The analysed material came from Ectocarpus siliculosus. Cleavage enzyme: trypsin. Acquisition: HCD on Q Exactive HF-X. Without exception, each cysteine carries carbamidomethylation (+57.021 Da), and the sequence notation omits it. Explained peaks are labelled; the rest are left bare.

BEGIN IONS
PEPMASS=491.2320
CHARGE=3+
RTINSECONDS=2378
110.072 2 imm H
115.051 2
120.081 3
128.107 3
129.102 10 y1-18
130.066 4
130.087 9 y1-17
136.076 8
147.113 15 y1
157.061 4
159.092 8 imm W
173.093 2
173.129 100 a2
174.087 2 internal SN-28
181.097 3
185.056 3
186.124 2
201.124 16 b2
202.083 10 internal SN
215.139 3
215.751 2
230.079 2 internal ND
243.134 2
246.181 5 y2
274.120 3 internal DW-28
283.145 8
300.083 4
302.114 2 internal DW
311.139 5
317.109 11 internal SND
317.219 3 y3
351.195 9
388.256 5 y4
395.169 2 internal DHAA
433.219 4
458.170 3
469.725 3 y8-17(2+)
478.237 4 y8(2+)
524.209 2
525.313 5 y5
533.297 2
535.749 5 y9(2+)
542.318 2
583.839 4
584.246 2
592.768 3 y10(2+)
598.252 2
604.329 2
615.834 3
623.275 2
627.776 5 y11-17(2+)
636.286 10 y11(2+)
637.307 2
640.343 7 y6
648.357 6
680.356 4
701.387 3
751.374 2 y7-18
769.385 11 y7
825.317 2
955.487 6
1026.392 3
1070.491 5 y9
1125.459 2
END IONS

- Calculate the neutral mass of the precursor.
  In daltons, 1470.674, from (m/z − 1.00728) × 3.

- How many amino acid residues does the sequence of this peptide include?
  13 amino acid residues.

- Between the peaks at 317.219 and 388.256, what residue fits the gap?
  Peak-to-peak difference 71.037; matches alanine (A), residue mass 71.037.

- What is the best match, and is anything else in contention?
  SLSNDWEDHAAVK
Chance of being right: 99%